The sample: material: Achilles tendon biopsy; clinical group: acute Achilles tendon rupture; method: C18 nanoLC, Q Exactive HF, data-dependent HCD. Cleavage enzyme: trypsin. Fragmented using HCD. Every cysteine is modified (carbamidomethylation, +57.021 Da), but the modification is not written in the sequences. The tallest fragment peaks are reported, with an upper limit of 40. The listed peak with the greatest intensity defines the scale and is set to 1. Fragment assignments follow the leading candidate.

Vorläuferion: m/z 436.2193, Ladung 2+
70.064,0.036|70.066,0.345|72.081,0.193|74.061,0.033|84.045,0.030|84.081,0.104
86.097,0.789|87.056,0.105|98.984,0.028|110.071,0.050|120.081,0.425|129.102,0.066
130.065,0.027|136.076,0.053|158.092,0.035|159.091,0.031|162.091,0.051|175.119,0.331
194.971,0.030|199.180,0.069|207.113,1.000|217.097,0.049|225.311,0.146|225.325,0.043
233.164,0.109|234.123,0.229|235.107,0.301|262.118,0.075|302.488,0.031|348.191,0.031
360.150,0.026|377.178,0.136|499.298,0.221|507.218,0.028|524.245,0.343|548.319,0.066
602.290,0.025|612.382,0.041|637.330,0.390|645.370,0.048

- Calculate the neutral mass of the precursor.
  Evaluating 2 × (m/z − 1.00728) gives 870.424 Da.

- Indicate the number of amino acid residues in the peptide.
  It has 7 residues.

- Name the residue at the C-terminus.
  Arginine [R].

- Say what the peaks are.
  y1 +R: 175.119
y3 +SD: 377.178
y4 +F: 524.245
y5 +L: 637.330
b2 +SF: 235.107
b3 +L: 348.191
y1-NH3: 158.092
y3-NH3: 360.150
y4-NH3: 507.218
b2-H2O: 217.097
a2: 207.113
immonium L/I: 86.097
immonium F: 120.081

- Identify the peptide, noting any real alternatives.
  SFLFSDR, 0.95